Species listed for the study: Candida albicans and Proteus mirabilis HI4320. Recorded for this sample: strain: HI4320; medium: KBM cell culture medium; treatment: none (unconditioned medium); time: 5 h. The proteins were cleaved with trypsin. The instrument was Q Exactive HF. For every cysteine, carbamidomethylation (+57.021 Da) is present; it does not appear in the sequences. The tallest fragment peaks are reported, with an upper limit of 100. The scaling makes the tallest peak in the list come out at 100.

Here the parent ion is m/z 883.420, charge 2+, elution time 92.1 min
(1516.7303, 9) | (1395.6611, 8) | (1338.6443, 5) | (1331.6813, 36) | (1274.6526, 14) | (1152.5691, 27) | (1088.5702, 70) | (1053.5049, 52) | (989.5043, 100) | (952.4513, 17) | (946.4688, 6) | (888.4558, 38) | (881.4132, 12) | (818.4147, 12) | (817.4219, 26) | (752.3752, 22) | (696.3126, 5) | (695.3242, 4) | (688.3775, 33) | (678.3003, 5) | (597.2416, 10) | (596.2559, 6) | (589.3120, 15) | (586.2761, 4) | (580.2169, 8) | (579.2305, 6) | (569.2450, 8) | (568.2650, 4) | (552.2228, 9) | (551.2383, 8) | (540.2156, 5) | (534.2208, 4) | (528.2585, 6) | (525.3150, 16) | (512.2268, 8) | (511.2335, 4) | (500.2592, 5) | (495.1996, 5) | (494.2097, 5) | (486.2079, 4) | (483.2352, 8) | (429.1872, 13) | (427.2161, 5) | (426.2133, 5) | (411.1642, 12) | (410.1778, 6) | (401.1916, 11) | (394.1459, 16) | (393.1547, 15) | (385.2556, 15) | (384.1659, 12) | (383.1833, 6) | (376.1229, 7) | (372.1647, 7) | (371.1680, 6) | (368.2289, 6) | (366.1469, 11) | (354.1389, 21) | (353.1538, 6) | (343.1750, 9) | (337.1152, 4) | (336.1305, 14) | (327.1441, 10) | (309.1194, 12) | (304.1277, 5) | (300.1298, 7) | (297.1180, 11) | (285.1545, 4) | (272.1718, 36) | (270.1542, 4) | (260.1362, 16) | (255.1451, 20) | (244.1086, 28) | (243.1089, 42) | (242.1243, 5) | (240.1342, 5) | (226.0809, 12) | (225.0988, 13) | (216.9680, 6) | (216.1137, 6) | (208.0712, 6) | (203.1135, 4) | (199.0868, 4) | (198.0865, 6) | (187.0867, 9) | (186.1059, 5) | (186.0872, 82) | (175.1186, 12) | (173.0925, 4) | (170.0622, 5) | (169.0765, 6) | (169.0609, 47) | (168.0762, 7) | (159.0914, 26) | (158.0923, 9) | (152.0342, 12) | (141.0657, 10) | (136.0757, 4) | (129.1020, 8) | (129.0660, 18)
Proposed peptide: GQGQGWVTAEYGM(+15.99)LPR
Certainty: 98%
Modifications: oxidation on M13
Molecular formula: C77H116N22O24S
Calculated monoisotopic mass: 1764.8254 Da
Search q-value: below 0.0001
Source protein: Ribonuclease PH (rph, B4F0W3)
Location: 53-68
Stretches of unproven order: G1-Q2, G12-M13
What each peak is:
* 989.5043 = y9-64
* 186.0872 = b2
* 1088.5702 = y10-64
* 1053.5049 = y9
* 169.0609 = b2-17
* 243.1089 = b3
* 888.4558 = y8-64
* 272.1718 = y2
* 1331.6813 = y12-64
* 688.3775 = y6-64
* 244.1086 = internal GW
* 1152.5691 = y10
* 817.4219 = y7-64
* 159.0914 = imm(W)
* 752.3752 = y6
* 354.1389 = b4-17
* 255.1451 = y2-17
* 952.4513 = y8
* 525.3150 = y5-64
* 589.3120 = y5
* 385.2556 = y3
* 1274.6526 = y11-64
* 429.1872 = internal GQGW
* 225.0988 = b3-18
* 175.1186 = y1
* 881.4132 = y7
* 226.0809 = b3-17
* 411.1642 = b5-17
* 597.2416 = b6-17
* 343.1750 = a4
* 158.0923 = a2
* 1395.6611 = y12
* 168.0762 = b2-18
* 372.1647 = internal QGW
* 216.1137 = internal GW-28
* 353.1538 = b4-18
* 410.1778 = b5-18
* 368.2289 = y3-17
* 596.2559 = b6-18
* 371.1680 = b4
* 696.3126 = b7-17
* 170.0622 = b2-17 isotope
* 1338.6443 = y11
* 173.0925 = internal TA
* 136.0757 = imm(Y)
* 695.3242 = b7-18